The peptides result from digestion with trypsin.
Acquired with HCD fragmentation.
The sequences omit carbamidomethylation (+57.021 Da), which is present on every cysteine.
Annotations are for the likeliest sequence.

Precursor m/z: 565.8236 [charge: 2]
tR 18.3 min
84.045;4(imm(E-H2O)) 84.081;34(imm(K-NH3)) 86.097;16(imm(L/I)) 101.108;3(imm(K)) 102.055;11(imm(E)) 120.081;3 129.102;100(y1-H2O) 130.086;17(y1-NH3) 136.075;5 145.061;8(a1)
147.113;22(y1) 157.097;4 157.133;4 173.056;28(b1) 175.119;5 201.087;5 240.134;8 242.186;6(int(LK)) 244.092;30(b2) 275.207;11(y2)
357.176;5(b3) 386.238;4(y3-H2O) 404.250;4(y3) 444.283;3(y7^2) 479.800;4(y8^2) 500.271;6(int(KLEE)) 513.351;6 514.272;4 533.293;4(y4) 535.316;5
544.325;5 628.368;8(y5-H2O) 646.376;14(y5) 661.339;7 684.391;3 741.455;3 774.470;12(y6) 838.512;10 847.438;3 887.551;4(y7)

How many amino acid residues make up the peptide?
Its length is 9 residues.

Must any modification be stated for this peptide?
Yes. The peptide carries the following: carbamylation on the N-terminus.

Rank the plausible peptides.
[Carbamyl]-EALKLEEKK - high, 99%

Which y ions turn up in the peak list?
y1, y2, y3, y4, y5, y6, y7 and y8.

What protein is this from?
Complement C3 (C3, P01024), residues 1592 to 1600.